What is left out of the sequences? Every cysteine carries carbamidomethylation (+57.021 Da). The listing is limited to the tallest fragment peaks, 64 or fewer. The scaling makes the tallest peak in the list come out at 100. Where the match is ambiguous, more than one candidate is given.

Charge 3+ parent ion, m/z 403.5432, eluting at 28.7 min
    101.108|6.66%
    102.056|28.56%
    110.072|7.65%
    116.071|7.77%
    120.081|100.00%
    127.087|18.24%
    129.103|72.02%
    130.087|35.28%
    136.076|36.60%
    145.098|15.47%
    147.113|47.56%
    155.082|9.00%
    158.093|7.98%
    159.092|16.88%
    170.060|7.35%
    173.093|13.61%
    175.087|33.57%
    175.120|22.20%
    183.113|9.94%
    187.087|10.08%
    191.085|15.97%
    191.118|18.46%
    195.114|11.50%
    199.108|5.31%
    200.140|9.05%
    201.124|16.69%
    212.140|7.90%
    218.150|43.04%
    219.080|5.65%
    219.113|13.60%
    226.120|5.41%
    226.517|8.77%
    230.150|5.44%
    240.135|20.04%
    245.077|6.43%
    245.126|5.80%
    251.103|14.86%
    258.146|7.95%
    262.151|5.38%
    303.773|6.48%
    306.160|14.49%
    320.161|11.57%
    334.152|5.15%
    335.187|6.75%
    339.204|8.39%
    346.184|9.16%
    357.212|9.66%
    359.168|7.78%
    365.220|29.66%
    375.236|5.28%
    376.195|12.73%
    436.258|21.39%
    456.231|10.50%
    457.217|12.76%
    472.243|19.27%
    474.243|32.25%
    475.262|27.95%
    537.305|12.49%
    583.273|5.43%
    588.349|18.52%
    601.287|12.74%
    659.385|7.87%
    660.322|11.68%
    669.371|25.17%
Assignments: y1 = 147.113; y2 = 218.150; y3 = 365.220; y3 2+ = 183.113; y4 = 436.258; y5 = 537.305; b2 = 258.146; b3 = 357.212; b4 = 472.243; b5 = 601.287; y1-H2O = 129.103; y1-NH3 = 130.087; y2-H2O = 200.140; y2-NH3 = 201.124; b2-H2O = 240.135; b3-H2O = 339.204; b5-H2O = 583.273; a1 = 101.108; a2 = 230.150; internal TAF = 320.161; Imm-E = 102.056; Imm-F = 120.081
Proposed sequence: KEVDEATAFAK
Confidence: 99%
Competing matches: nothing close
Modifications: none
Chemical formula: C53H85N13O19
Monoisotopic mass: 1207.6085 Da
Mass error: -0.6 ppm
Explained intensity: 49%
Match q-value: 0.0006
Species: Drosophila melanogaster
Observed mass: 1207.608 Da

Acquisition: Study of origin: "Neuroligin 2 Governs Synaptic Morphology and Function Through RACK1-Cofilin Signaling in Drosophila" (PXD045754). The sample was prepared from Drosophila melanogaster. Protein cleavage by trypsin. Spectra were acquired by HCD fragmentation; the instrument was Q Exactive.